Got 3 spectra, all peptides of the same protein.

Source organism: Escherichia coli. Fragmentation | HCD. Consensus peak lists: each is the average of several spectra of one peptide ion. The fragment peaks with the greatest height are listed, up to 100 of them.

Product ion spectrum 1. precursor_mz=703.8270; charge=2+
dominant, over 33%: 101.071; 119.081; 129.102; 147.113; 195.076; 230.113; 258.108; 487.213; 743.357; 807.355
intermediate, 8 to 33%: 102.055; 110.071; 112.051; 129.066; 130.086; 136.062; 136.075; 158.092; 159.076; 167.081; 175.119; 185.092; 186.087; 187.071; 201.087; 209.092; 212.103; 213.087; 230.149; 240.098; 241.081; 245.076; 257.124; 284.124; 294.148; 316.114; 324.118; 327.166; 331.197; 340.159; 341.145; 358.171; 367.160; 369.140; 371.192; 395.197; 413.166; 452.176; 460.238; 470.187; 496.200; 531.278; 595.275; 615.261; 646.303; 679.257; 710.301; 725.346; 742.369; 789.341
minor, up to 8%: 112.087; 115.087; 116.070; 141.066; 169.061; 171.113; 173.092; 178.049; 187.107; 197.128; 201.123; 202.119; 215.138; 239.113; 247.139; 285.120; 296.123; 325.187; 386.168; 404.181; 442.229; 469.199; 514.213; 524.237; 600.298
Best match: TQQEIPN(deam)AETM(ox)K
Confidence in the match: firm, 99%
Not ruled out: n/a
Marked peaks: 147.113 is y1; 294.148 is y2; 395.197 is y3; 524.237 is y4; 595.275 is y5; 710.301 is y6; 807.355 is y7; 404.181 is y7(2+); 230.113 is b2; 358.171 is b3; 487.213 is b4; 600.298 is b5; 129.102 is y1-18; 130.086 is y1-17; 230.149 is y2-64; 331.197 is y3-64; 460.238 is y4-64; 531.278 is y5-64; 646.303 is y6-64; 743.357 is y7-64; 789.341 is y7-18; 212.103 is b2-18; 213.087 is b2-17; 340.159 is b3-18; 341.145 is b3-17; 469.199 is b4-18; 470.187 is b4-17; 202.119 is a2; 284.124 is int PN(deam)A; 316.114 is int N(deam)AE; 371.192 is int QEI; 386.168 is int QQE; 413.166 is int PN(deam)AE; 514.213 is int PN(deam)AET; 101.071 is immonium Q; 102.055 is immonium E

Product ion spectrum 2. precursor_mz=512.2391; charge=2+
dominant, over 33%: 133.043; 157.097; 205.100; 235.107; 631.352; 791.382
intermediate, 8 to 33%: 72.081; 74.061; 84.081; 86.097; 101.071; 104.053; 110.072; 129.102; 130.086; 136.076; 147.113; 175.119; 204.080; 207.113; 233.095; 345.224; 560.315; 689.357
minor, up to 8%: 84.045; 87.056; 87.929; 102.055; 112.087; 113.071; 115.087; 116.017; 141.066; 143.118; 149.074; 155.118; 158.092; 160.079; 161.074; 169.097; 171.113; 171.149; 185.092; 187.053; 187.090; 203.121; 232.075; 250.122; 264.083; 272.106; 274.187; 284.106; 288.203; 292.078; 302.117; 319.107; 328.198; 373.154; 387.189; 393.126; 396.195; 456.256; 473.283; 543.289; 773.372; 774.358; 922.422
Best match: TMC(cam)ASQGLR
Confidence in the match: firm, 99%
Not ruled out: n/a
Marked peaks: 175.119 is y1; 288.203 is y2; 345.224 is y3; 473.283 is y4; 560.315 is y5; 631.352 is y6; 791.382 is y7; 396.195 is y7(2+); 922.422 is y8; 233.095 is b2; 393.126 is b3; 158.092 is y1-17; 328.198 is y3-17; 456.256 is y4-17; 543.289 is y5-17; 773.372 is y7-18; 774.358 is y7-17; 387.189 is y7-18(2+); 74.061 is a1; 205.100 is a2; 143.118 is int GL-28; 171.113 is int GL; 204.080 is int C(cam)A-28; 232.075 is int C(cam)A; 264.083 is int MC(cam)-28; 292.078 is int MC(cam); 319.107 is int C(cam)AS; 84.045 is immonium Q-17; 86.097 is immonium L/I; 101.071 is immonium Q; 104.053 is immonium M; 112.087 is immonium R-17; 133.043 is immonium C(cam)

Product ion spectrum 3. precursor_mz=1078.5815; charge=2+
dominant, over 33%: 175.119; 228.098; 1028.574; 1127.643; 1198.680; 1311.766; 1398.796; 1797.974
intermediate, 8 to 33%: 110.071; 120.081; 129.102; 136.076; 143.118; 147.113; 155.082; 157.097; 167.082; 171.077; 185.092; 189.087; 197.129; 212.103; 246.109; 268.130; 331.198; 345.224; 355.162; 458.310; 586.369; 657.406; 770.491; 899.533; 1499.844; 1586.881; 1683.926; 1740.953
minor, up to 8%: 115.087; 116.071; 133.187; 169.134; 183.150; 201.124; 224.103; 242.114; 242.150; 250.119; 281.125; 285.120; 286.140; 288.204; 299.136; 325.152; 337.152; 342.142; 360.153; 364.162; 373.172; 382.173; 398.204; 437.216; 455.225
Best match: STGIGGPSTSIAVEELAQLGIR
Confidence in the match: firm, 99%
Not ruled out: n/a
Marked peaks: 175.119 is y1; 288.204 is y2; 345.224 is y3; 458.310 is y4; 586.369 is y5; 657.406 is y6; 770.491 is y7; 899.533 is y8; 1028.574 is y9; 1127.643 is y10; 1198.680 is y11; 1311.766 is y12; 1398.796 is y13; 1499.844 is y14; 1586.881 is y15; 1683.926 is y16; 1740.953 is y17; 1797.974 is y18; 189.087 is b2; 246.109 is b3; 171.077 is b2-18; 228.098 is b3-18; 398.204 is b5-18; 455.225 is b6-18; 155.082 is int GP; 157.097 is int PS-28; 167.082 is int PS-18; 185.092 is int PS; 201.124 is int SI; 212.103 is int GGP; 224.103 is int GPS-18; 242.114 is int GPS; 242.150 is int QL; 268.130 is int PST-18; 286.140 is int PST; 299.136 is int GGPS; 373.172 is int PSTS

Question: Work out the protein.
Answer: Uridine phosphorylase (udp, P12758).

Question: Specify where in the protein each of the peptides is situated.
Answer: STGIGGPSTSIAVEELAQLGIR (66-87), TMCASQGLR (204-212), TQQEIPNAETMK (224-235).

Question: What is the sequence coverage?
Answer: The peptides cover 43 of the 253 residues, i.e. 17%.